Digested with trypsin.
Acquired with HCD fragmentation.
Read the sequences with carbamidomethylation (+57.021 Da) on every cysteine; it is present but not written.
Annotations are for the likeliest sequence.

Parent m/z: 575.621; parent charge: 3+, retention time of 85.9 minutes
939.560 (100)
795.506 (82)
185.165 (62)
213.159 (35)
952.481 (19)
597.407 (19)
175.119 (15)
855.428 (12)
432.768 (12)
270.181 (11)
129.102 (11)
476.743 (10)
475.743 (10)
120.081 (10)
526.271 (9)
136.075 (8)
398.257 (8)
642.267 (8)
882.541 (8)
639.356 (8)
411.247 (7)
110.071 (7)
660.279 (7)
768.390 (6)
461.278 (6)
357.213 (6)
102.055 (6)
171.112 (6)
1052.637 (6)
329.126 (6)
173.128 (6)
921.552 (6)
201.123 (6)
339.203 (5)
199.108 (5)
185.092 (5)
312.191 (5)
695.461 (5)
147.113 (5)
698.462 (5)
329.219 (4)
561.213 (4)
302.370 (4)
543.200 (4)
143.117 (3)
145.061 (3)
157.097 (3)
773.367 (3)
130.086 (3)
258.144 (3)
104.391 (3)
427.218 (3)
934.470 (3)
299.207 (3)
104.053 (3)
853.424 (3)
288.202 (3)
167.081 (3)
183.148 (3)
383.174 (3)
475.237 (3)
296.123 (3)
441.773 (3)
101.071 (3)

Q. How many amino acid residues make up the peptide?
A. Peptide length = 15 residues.

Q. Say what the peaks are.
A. y1 (175.12), y3 (411.25), y4 (526.27), y5 (639.36), y6 (768.39), y7 (855.43), y8 (952.48), y8^2 (476.74), b3 (329.13), b5 (561.21), b6 (660.28), b7 (773.37), y8-H2O (934.47), b5-H2O (543.20), b6-H2O (642.27), int(LPSE) (427.22), immonium E (102.06), immonium M (104.05), immonium H (110.07)

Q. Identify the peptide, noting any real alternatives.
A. CPAMTVLPSEIDVHR
Confidence: firm, 99%
Could also be: none close

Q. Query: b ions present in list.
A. b3, b5, b6 and b7.